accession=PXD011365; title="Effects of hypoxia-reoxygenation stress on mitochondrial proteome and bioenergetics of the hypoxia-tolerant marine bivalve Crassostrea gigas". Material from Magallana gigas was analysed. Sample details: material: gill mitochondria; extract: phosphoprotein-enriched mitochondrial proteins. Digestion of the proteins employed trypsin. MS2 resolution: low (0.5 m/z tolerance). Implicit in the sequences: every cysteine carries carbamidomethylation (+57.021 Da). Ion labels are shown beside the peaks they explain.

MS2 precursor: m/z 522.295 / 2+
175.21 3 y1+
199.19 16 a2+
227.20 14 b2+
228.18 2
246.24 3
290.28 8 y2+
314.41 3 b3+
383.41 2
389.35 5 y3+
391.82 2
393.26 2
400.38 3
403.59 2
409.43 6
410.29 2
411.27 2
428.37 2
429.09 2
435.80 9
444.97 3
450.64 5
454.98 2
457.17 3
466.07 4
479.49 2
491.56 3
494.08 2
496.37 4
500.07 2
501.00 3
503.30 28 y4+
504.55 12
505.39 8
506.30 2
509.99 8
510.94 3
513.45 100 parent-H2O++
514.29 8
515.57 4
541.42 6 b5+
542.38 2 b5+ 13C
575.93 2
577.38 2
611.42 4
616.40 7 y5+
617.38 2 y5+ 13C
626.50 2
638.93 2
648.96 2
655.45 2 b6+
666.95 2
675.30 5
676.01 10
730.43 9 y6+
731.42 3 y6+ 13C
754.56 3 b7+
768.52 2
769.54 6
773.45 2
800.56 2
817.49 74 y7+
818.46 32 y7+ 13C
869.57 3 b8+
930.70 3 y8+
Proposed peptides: {"LLSNLNVDR": 0.99}
Modifications: none | Theoretical neutral mass: 1042.5771 Da | Intensity explained: 67% | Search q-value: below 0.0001 | From protein: Protein lap4 (CGI_10025025, K1QIL3) | Precursor neutral mass: 1042.575 Da